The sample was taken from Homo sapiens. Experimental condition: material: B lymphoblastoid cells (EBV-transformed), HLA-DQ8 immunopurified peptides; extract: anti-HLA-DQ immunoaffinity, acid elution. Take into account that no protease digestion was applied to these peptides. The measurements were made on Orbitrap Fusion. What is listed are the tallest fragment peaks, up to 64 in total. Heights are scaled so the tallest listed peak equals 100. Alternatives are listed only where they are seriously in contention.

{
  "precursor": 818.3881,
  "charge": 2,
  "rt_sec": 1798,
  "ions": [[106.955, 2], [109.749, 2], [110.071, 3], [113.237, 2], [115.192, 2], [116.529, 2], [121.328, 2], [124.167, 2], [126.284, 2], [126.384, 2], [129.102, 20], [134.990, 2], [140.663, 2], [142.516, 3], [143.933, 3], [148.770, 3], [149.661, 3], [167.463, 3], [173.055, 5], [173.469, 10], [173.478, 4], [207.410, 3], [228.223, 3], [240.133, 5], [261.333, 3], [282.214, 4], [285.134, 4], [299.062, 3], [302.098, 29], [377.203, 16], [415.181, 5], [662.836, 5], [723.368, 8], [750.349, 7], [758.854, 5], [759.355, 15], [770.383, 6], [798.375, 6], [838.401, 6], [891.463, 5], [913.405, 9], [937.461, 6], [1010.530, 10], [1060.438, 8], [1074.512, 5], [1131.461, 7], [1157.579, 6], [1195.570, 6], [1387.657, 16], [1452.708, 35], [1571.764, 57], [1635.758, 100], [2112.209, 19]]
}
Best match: GDEIFHVDM(+15.99)AKKET (confidence 99%)
PTMs: oxidation on M9
Calculated mass: 1634.7610 Da
Precursor error: +0.4 ppm
Bond coverage: 12 of 13
Protein match: HLA class II histocompatibility antigen, DR alpha chain (HLA-DRA, P01903)
Protein positions: 53-66
Protein's organism: Homo sapiens
Measured neutral mass: 1634.762 Da
Order taken from the database: G1-D2
Matched peaks:
377.203,y3
723.368,y6
838.401,y7
937.461,y8
1074.512,y9
173.055,b2
302.098,b3
415.181,b4
798.375,b7
913.405,b8
1060.438,b9
1131.461,b10
1387.657,b12
758.854,b13(2+)
1010.530,y9-64
1195.570,b11-64
1452.708,b13-64
750.349,b13-17(2+)
770.383,a7
1635.758,precursor
110.071,imm H